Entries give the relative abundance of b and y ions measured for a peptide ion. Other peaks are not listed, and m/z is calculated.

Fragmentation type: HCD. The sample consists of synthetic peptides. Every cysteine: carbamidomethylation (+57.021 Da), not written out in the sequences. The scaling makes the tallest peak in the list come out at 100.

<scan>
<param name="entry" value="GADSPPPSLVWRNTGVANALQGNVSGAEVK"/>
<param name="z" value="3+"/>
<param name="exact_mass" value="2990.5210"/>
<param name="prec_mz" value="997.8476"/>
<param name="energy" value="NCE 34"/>
<MZ>123.594 129.066 147.113 244.093 246.181 331.125 375.224 428.178 446.261 503.282 525.230 590.314 632.328 689.383 768.384 803.426 860.447 910.458 988.506 1036.038 1066.548 1085.572 1101.590 1152.080 1172.627 1185.630 1234.156 1263.648 1282.683 1286.670 1331.209 1357.707</MZ>
<ab>2 38 24 49 42 38 16 34 10 47 9 79 4 29 4 16 100 5 64 19 4 16 39 5 22 12 69 5 93 20 32 18</ab>
<ion>"y2²⁺" "b2" "y1" "b3" "y2" "b4" "y3" "b5" "y4" "y5" "b6" "y6" "b12²⁺" "y7" "b15²⁺" "y8" "y9" "b18²⁺" "y10" "y20²⁺" "b21²⁺" "y21²⁺" "y11" "b23²⁺" "y12" "y23²⁺" "y24²⁺" "b12" "y25²⁺" "y13" "y26²⁺" "y14"</ion>
</scan>

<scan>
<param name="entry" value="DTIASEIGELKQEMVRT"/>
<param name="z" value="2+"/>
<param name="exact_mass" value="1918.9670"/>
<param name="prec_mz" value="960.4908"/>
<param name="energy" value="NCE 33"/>
<MZ>217.082 276.167 330.166 375.235 401.203 488.235 502.781 506.276 567.303 595.814 617.278 635.318 652.356 716.877 730.362 760.393 763.377 787.383 795.911 852.453 891.472 900.962 902.977 916.426 1004.556 1029.510 1133.598 1190.620 1285.663 1303.704 1414.706 1432.746 1519.778 1590.816</MZ>
<ab>34 12 42 6 47 12 2 17 1 11 15 17 18 10 5 29 37 5 33 16 38 6 8 4 32 2 18 100 2 34 3 9 9 2</ab>
<ion>"b2" "y2" "b3" "y3" "b4" "b5" "y8²⁺" "y4" "y9²⁺" "y10²⁺" "b6" "y5" "y11²⁺" "y12²⁺" "b7" "y13²⁺" "y6" "b8" "y14²⁺" "y15²⁺" "y7" "b16²⁺" "y16²⁺" "b9" "y8" "b10" "y9" "y10" "b12" "y11" "b13" "y12" "y13" "y14"</ion>
</scan>

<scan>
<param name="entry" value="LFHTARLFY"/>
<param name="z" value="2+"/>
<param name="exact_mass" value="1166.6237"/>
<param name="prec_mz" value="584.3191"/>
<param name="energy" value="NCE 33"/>
<MZ>182.081 261.160 329.150 363.706 398.219 420.248 454.243 493.782 499.266 527.777 598.335 669.372 726.405 770.420 839.489 907.478 986.557 1054.547</MZ>
<ab>9 6 5 21 22 7 100 5 2 16 4 33 11 99 3 52 2 6</ab>
<ion>"y1" "b2" "y2" "b6²⁺" "b3" "b7²⁺" "y7²⁺" "b8²⁺" "b4" "y8²⁺" "y4" "y5" "b6" "y6" "b7" "y7" "b8" "y8"</ion>
</scan>